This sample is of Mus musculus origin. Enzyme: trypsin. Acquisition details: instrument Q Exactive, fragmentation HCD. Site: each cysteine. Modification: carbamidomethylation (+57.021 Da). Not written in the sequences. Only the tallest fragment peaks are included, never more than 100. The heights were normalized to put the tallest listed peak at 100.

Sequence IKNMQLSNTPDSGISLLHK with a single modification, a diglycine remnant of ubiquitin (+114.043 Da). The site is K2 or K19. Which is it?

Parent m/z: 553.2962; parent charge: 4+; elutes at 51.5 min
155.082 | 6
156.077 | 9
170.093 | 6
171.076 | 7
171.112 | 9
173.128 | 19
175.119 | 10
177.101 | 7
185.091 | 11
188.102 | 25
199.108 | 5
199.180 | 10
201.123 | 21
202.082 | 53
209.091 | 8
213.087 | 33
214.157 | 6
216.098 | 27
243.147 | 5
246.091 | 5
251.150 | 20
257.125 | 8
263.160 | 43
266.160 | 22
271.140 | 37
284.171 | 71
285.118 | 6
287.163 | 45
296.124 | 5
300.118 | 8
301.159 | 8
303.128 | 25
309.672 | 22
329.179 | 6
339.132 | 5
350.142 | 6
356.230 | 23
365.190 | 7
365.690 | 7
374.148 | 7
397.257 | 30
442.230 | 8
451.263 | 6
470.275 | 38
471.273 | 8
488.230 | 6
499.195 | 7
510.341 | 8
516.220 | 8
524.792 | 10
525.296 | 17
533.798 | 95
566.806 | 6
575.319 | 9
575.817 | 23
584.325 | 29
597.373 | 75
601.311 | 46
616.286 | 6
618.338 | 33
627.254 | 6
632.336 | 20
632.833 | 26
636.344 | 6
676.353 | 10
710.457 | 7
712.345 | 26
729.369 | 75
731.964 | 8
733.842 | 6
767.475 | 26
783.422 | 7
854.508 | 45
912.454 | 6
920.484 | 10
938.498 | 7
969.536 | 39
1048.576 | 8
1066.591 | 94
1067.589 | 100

K2, not K19, is consistent with y10(2+) at 533.798, y5 at 597.373 and y10 at 1066.591. The peptide is IK(+114.04)NMQLSNTPDSGISLLHK, with the modification on K2.

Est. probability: 99%
What each peak is:
ion	m/z
GI internal	171.112
LS-28 internal	173.128
PD-28 internal	185.091
NT-28 internal	188.102
TP internal	199.108
LS internal	201.123
SN internal	202.082
PD internal	213.087
NT internal	216.098
NM internal	246.091
LH internal	251.150
y2-18	266.160
y2	284.171
SNT-18 internal	285.118
PDS internal	300.118
b4(2+)	301.159
SNT internal	303.128
b2	356.230
b5(2+)	365.190
NMQ internal	374.148
y3	397.257
SLLH internal	451.263
b3	470.275
K(+114.04)NM internal	488.230
y4	510.341
y10-18(2+)	524.792
y10(2+)	533.798
y11-18(2+)	575.319
y11(2+)	584.325
y5	597.373
b4	601.311
K(+114.04)NMQ internal	616.286
y12-18(2+)	632.336
y12-17(2+)	632.833
y13-17(2+)	676.353
y6	710.457
b5-17	712.345
b5	729.369
y7	767.475
y8	854.508
b7-17	912.454
y9	969.536
y10-18	1048.576
y10	1066.591
y10 isotope	1067.589